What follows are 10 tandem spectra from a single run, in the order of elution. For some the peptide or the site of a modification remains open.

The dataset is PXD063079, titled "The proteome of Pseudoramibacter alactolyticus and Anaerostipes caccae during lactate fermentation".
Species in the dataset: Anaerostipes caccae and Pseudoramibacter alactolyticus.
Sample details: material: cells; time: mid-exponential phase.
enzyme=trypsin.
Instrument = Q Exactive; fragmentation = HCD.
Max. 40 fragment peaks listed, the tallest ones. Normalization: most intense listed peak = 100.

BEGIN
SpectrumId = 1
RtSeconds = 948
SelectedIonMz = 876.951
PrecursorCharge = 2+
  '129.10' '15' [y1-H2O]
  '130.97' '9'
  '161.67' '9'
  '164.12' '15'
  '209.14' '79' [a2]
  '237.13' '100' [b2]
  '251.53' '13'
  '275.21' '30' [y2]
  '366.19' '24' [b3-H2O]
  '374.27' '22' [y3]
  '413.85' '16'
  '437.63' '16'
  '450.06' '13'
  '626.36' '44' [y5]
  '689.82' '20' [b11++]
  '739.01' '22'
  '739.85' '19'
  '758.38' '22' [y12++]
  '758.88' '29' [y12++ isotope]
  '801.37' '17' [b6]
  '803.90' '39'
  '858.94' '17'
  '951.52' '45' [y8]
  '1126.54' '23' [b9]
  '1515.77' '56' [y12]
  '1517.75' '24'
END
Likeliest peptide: HVFC(cam)EKPIDHDVKK isolated at M+1
Probability correct: 90%
Calculated monoisotopic mass: 1750.8825 Da | Backbone bonds with an ion: 5 of 13 | Measured neutral mass: 1751.887 Da (M+1 peak) | Order taken from the database: H1-V2, F3-K6, P7-D9, H10-D11

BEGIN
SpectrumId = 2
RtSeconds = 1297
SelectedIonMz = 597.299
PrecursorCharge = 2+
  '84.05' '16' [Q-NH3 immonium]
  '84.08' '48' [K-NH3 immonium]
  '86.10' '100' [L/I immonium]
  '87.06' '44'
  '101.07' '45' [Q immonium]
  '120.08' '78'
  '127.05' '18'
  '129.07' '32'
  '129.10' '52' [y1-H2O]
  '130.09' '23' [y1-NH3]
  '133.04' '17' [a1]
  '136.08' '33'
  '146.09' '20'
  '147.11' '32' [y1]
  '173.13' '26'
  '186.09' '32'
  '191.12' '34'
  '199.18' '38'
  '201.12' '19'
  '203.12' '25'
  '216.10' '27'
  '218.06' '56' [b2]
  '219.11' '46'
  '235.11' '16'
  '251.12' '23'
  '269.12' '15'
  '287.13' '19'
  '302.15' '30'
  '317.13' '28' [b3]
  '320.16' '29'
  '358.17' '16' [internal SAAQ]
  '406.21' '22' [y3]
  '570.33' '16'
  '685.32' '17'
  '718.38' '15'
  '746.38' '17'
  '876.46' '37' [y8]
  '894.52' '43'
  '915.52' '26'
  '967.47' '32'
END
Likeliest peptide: C(cam)GVSAAQLC(cam)VK isolated at M+1
Probability correct: 99%
Calculated monoisotopic mass: 1191.5740 Da | Backbone bonds with an ion: 4 of 10 | Measured neutral mass: 1192.583 Da (M+1 peak) | Order taken from the database: C1-G2, S4-L8, C9-V10

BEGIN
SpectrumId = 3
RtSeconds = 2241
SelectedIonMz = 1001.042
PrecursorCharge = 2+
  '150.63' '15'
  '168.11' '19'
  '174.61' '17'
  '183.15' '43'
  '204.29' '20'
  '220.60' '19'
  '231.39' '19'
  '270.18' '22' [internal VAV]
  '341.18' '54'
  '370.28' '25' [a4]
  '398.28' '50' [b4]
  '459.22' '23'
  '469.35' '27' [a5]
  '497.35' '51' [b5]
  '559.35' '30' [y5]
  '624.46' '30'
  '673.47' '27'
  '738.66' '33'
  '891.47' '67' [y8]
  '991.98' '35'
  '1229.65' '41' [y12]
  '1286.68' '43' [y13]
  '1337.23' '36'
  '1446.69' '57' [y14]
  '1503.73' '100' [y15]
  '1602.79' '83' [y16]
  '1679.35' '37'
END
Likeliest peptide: KVAVVGC(cam)GPAGITC(cam)AGELIK isolated at M+1
Probability correct: 90%
Calculated monoisotopic mass: 1999.0595 Da | Backbone bonds with an ion: 7 of 19 | Measured neutral mass: 2000.069 Da (M+1 peak) | Order taken from the database: K1-V4, P9-I12, T13-A15, G16-K20

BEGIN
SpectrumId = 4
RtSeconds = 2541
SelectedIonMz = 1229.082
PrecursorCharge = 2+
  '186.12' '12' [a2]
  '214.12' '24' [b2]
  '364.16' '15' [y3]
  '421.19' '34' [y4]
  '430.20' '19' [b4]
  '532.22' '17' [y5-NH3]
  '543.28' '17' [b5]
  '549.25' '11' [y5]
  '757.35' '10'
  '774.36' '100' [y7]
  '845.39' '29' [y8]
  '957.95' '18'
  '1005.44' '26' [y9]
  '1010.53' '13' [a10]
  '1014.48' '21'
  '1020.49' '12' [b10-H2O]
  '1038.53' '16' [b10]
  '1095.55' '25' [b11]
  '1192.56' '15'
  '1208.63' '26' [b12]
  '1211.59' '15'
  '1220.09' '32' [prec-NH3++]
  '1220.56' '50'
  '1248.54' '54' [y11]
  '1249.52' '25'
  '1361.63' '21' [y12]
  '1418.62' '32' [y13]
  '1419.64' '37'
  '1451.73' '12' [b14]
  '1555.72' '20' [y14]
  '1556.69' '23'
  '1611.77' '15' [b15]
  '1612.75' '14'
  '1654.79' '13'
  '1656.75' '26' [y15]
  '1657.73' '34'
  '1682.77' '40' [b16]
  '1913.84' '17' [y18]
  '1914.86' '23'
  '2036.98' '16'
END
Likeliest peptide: NVTDISGLTHGIGWC(cam)APQQGGC(cam)K isolated at M+1
Probability correct: 99%
Calculated monoisotopic mass: 2455.1373 Da | Backbone bonds with an ion: 14 of 22 | Measured neutral mass: 2456.149 Da (M+1 peak) | Order taken from the database: N1-V2, T3-D4, S6-L8, G13-W14, P17-Q18, G21-K23

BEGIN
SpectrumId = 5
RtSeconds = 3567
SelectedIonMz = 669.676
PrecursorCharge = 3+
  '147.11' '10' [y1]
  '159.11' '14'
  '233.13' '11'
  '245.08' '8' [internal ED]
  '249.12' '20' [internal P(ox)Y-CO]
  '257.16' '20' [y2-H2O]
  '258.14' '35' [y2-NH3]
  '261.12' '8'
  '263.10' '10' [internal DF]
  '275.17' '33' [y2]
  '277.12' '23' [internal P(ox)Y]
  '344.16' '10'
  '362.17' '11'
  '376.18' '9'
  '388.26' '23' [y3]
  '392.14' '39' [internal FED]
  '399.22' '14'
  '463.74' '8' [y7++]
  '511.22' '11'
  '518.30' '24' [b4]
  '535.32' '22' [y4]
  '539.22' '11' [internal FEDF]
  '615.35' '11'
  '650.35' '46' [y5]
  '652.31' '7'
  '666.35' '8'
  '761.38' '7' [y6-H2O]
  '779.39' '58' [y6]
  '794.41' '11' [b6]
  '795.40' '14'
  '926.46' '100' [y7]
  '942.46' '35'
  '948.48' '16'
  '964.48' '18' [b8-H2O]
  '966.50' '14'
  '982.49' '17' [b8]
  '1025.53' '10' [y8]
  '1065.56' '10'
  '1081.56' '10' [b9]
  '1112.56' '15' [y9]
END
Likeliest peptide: FKIEP(ox)YTSVFEDFIQK
Probability correct: 60%
Lower-ranked matches: other [40%]
Measured neutral mass: 2006.006 Da

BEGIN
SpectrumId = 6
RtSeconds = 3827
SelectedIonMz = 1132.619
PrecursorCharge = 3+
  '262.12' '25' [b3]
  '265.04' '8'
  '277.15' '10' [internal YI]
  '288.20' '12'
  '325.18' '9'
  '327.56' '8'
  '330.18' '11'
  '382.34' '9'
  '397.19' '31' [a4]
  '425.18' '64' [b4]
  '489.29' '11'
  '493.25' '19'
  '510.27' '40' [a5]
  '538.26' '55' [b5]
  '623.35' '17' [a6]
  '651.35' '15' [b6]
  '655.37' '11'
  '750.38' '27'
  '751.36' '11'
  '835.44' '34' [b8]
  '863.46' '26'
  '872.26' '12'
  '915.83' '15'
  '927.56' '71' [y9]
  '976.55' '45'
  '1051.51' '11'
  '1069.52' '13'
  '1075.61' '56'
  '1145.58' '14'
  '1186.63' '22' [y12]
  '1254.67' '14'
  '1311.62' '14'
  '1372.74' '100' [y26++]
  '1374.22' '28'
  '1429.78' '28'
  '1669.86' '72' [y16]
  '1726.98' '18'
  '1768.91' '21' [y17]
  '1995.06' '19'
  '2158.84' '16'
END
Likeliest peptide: GGFYILPSSIHEVLLVPEKEGSDPAALSELVK isolated at M+1
Probability correct: 90%
Calculated monoisotopic mass: 3393.8072 Da | Backbone bonds with an ion: 9 of 31 | Measured neutral mass: 3394.835 Da (M+1 peak) | Order taken from the database: G1-F3, P7-S8, S9-L15, P17-E20, G21-D23, P24-K32

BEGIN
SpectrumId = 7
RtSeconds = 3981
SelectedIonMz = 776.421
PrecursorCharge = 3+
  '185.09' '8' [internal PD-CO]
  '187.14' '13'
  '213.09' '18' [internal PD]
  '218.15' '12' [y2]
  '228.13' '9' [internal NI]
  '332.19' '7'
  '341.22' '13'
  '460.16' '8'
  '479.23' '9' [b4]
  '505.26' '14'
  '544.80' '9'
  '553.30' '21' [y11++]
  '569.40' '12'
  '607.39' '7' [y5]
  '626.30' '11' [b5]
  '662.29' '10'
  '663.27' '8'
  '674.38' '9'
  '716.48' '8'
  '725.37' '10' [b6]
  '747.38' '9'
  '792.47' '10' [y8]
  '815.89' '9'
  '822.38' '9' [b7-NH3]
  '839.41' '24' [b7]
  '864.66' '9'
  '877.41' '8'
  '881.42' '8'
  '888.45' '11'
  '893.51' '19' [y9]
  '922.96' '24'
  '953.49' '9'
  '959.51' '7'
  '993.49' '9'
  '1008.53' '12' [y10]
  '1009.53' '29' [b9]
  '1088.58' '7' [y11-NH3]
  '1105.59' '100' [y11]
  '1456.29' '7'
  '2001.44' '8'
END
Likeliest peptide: FIM(ox)AFVNIGLVPDTGGAYLLAK isolated at M+1
Probability correct: 98%
Calculated monoisotopic mass: 2325.2443 Da | Backbone bonds with an ion: 11 of 21 | Measured neutral mass: 2326.241 Da (M+1 peak) | Order taken from the database: F1-A4, I8-G9, L10-V11, G15-A17, Y18-L20, A21-K22

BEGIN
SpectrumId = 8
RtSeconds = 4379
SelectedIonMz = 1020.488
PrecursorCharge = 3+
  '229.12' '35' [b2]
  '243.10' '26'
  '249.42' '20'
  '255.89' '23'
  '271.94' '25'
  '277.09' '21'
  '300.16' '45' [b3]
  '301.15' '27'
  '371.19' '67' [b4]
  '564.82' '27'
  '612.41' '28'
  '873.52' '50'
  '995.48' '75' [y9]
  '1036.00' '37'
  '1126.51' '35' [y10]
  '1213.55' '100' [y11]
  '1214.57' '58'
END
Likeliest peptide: DLAAIAM(ox)SYGYVYVAQISMGADYNQTVK isolated at M+1
Probability correct: 30%
Lower-ranked matches: DLAAIAM(ox)SYGYVYVAQ(deam)ISMGADYNQTVK [25%]; other [45%]
Either deamidation, or the instrument picked a heavier isotope.
Measured neutral mass: 3058.442 Da (M+1 peak)

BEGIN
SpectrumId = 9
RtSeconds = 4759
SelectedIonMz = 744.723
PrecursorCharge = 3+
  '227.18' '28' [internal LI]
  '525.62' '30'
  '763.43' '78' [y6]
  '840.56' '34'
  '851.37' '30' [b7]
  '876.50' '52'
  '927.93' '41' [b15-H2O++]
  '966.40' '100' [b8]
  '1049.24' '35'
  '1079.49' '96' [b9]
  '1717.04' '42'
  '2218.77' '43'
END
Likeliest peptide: NHYTTAYDLYLIFQELVK isolated at M+1
Probability correct: 60%
Lower-ranked matches: other [40%]
Measured neutral mass: 2231.147 Da (M+1 peak)

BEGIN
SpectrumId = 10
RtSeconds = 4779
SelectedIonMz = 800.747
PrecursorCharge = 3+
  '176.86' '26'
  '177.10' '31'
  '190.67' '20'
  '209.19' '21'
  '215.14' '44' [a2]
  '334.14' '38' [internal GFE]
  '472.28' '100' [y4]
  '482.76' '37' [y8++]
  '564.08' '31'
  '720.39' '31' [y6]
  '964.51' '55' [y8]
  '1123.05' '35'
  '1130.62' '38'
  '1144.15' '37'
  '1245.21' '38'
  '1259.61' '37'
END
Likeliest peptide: ELGFEVIDFAISNPFTFPVEK isolated at M+1
Probability correct: 60%
Lower-ranked matches: other [40%]
Measured neutral mass: 2399.219 Da (M+1 peak)